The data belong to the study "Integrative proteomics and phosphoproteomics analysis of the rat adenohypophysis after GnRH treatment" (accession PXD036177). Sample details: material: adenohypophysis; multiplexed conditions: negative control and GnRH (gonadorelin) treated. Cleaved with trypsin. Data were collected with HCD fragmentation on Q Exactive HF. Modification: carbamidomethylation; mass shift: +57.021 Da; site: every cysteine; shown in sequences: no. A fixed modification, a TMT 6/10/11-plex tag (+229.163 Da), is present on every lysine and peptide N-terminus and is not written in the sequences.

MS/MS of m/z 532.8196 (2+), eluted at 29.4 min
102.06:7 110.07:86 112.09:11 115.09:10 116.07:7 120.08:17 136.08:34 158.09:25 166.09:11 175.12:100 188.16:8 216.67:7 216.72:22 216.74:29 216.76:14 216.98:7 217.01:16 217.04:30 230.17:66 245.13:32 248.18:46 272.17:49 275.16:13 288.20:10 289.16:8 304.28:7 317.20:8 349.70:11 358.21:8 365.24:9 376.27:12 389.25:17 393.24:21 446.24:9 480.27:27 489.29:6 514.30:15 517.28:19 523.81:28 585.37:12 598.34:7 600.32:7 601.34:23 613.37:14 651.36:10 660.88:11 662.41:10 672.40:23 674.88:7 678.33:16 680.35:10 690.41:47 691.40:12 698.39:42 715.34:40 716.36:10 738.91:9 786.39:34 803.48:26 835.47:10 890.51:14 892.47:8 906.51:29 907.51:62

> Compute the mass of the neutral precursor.
Multiplying (m/z − 1.00728) by 2 gives a neutral mass of 1063.625 Da.

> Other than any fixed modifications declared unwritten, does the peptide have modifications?
Nope.

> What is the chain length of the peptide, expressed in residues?
Residues: 7.

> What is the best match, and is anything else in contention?
YSPILSR
Confidence: fairly confident, 95%

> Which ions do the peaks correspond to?
175.12 (y1); 585.37 (y5); 672.40 (y6); 393.24 (b1); 480.27 (b2); 690.41 (b4); 803.48 (b5); 890.51 (b6); 158.09 (y1-NH3); 245.13 (y2-NH3); 358.21 (y3-NH3); 365.24 (a1); 662.41 (a4); 523.81 (parent-H2O++); 112.09 (immonium R-NH3); 136.08 (immonium Y); 230.17 (whole tag)

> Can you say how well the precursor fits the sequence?
Using the theoretical m/z of 532.8187, one obtains an error of +1.7 ppm.